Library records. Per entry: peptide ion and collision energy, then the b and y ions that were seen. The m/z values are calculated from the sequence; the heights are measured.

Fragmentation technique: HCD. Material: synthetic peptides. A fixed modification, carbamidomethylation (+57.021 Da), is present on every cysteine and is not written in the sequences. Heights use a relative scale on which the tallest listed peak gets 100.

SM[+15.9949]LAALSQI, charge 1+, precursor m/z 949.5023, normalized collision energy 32
235.075 (67) <b2>
260.160 (13) <y2>
347.193 (16) <y3>
348.159 (92) <b3>
419.196 (83) <b4>
460.277 (6) <y4>
490.233 (100) <b5>
531.314 (6) <y5>
602.351 (2) <y6>
603.317 (32) <b6>
690.349 (11) <b7>
715.435 (3) <y7>
818.408 (4) <b8>

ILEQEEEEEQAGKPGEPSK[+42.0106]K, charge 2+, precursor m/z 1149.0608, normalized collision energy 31
227.175 (9) <b2>
317.218 (10) <y2>
356.218 (5) <b3>
484.277 (3) <b4>
501.303 (54) <y4>
613.319 (7) <b5>
742.362 (3) <b6>
784.420 (100) <y7>
871.404 (4) <b7>
907.426 (4) <y16^2>
912.515 (10) <y8>
969.536 (32) <y9>
971.455 (5) <y17^2>
1000.447 (5) <b8>
1035.977 (12) <y18^2>
1040.573 (18) <y10>
1092.519 (4) <y19^2>
1129.490 (10) <b9>
1168.632 (8) <y11>
1257.548 (4) <b10>
1297.675 (9) <y12>
1684.802 (3) <y15>

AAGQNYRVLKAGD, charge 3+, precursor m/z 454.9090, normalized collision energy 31
134.045 (3) <y1>
143.081 (21) <b2>
191.066 (4) <y2>
200.103 (2) <b3>
262.103 (6) <y3>
379.730 (2) <y7^2>
390.198 (11) <y4>
461.261 (4) <y8^2>
503.282 (3) <y5>
518.283 (11) <y9^2>
551.312 (7) <b10^2>
582.312 (8) <y10^2>
610.823 (100) <y11^2>
646.341 (43) <y12^2>
758.452 (1) <y7>
921.515 (2) <y8>
1035.558 (4) <y9>

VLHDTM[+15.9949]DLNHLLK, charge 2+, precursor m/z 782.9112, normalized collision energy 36
147.113 (40) <y1>
260.197 (50) <y2>
350.219 (100) <b3>
373.281 (33) <y3>
465.246 (19) <b4>
510.340 (31) <y4>
596.774 (26) <b10^2>
624.383 (15) <y5>
676.835 (30) <y11^2>
737.467 (31) <y6>
828.356 (16) <b7>
852.494 (14) <y7>
941.440 (28) <b8>
1055.483 (61) <b9>
1100.577 (19) <y9>
1215.604 (24) <y10>

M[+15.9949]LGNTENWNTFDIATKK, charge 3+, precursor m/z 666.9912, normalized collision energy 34
147.113 (44) <y1>
261.127 (81) <b2>
275.208 (51) <y2>
280.692 (5) <y5^2>
318.148 (26) <b3>
376.255 (63) <y3>
411.740 (9) <y7^2>
432.191 (16) <b4>
447.293 (91) <y4>
462.263 (12) <y8^2>
519.285 (7) <y9^2>
533.239 (19) <b5>
560.377 (86) <y5>
662.281 (16) <b6>
669.346 (12) <y11^2>
675.404 (100) <y6>
733.867 (5) <y12^2>
776.324 (26) <b7>
784.391 (9) <y13^2>
822.472 (95) <y7>
869.923 (12) <y15^2>
923.520 (88) <y8>
926.465 (2) <y16^2>
962.404 (5) <b8>
1037.563 (81) <y9>
1223.642 (26) <y10>
1337.685 (21) <y11>
1466.727 (5) <y12>

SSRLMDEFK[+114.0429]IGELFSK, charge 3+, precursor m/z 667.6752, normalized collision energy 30
147.113 (9) <y1>
234.145 (21) <y2>
331.172 (4) <b3>
345.666 (1) <b6^2>
381.213 (19) <y3>
397.226 (2) <y7^2>
410.187 (2) <b7^2>
444.257 (3) <b4>
494.297 (13) <y4>
518.295 (13) <y8^2>
575.297 (12) <b5>
591.830 (8) <y9^2>
604.790 (23) <b9^2>
623.340 (8) <y5>
661.332 (6) <b10^2>
680.361 (100) <y6>
690.324 (35) <b6>
754.364 (3) <b12^2>
793.445 (84) <y7>
810.906 (1) <b13^2>
819.367 (42) <b7>
966.435 (43) <b8>
1035.583 (10) <y8>
1182.652 (1) <y9>
1208.573 (6) <b9>

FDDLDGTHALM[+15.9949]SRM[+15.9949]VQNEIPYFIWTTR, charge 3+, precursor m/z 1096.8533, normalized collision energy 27
175.119 (8) <y1>
378.130 (33) <b3>
606.241 (8) <b5>
901.369 (8) <b8>
972.406 (17) <b9>
1046.957 (17) <b18^2>
1083.562 (100) <y8>
1103.499 (25) <b19^2>
1196.646 (17) <y9>

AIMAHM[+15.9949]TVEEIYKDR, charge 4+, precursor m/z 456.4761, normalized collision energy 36
175.119 (60) <y1>
185.128 (10) <b2>
290.146 (18) <y2>
291.156 (14) <y4^2>
347.698 (3) <y5^2>
412.219 (3) <y6^2>
418.241 (42) <y3>
526.275 (9) <y8^2>
576.798 (5) <y9^2>
581.304 (100) <y4>
694.388 (26) <y5>
754.364 (3) <y12^2>
823.431 (23) <y6>
876.426 (2) <y14^2>
952.473 (28) <y7>
1051.542 (5) <y8>
1152.589 (4) <y9>